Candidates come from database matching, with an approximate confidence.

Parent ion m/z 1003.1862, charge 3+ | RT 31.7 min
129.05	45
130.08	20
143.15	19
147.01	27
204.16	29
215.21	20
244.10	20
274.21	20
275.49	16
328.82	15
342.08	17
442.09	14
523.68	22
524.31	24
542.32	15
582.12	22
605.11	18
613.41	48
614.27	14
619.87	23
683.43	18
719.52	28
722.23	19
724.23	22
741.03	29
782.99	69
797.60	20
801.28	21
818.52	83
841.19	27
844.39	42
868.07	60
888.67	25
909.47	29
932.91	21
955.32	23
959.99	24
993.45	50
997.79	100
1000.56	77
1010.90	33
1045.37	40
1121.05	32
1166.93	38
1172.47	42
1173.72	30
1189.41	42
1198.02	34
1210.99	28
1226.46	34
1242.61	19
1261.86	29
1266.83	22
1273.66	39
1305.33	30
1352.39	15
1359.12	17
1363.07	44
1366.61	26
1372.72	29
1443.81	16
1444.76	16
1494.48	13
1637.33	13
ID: GIIDSTHTEQRQVVAVTGDGTNDGPALKK (0.99)
Calculated monoisotopic mass: 3006.5370 Da | Precursor error: -0.1 ppm | Share of listed intensity explained: 46% | Taxon: Mus musculus | Observed mass: 3006.537 Da
Identified fragments: 147.01 = y1, 613.41 = y6, 1000.56 = y10, 1172.47 = y12, 1273.66 = y13, 1372.72 = y14, 1443.81 = y15, 722.23 = y15^2, 1210.99 = y23^2, 1261.86 = y24^2, 1305.33 = y25^2, 1363.07 = y26^2, 724.23 = b7, 619.87 = b11^2, 1366.61 = b12, 782.99 = b14^2, 818.52 = b15^2, 868.07 = b16^2, 1198.02 = b23^2, 1226.46 = b24^2, 129.05 = y1-H2O, 143.15 = a2, 614.27 = y6 isotope, 1444.76 = y15 isotope

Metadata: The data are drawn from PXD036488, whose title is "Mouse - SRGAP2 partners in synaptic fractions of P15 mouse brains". The biological material was derived from Mus musculus. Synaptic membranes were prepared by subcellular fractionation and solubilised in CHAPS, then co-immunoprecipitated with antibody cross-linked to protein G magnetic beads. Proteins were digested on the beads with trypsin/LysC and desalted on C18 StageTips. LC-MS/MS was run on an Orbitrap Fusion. Protease: trypsin. Acquisition details: instrument Orbitrap Fusion, fragmentation HCD. The fragment scans are low resolution (about ±0.5 m/z).